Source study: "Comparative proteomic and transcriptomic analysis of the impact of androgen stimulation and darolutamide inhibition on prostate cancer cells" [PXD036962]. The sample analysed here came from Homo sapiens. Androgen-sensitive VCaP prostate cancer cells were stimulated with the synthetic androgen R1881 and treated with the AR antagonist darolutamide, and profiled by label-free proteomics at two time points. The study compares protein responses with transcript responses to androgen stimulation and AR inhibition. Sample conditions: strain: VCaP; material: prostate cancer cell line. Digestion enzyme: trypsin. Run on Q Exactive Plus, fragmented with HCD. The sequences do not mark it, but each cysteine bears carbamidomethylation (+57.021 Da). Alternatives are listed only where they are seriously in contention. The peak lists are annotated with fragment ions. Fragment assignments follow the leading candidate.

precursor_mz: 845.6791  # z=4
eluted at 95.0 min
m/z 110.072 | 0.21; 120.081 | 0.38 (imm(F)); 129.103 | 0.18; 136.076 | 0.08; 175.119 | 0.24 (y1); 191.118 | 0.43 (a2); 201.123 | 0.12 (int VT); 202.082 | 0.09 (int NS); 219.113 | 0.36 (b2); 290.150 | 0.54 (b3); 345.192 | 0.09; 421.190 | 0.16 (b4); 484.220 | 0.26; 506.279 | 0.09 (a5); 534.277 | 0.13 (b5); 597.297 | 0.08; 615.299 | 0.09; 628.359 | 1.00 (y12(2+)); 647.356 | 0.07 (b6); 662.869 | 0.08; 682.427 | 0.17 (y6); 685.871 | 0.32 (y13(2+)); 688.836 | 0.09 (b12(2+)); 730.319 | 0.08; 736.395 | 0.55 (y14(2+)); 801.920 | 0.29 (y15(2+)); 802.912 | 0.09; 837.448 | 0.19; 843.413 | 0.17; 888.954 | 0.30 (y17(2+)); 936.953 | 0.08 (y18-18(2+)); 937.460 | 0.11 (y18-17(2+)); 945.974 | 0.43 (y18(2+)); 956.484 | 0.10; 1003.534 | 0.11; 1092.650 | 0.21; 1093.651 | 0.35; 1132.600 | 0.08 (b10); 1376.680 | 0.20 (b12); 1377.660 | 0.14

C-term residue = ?
R = arginine.

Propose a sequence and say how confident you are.
AFAMIIDKLEEDINSSMTN[Deamidated]STAASRPPVTLR
Confidence: firm

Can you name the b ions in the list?
b2, b3, b4, b5, b6, b10 and b12.

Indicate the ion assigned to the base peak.
m/z 628.359: y12(2+), the last 12 residues (STAASRPPVTLR), charge 2+.

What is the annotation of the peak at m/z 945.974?
Ion: y18(2+). m/z: 945.974. Corresponds to the last 18 residues (NSSMTNSTAASRPPVTLR), charge 2+.

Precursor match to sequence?
That is an error of +2.2 ppm, since the calculated m/z is 845.6773.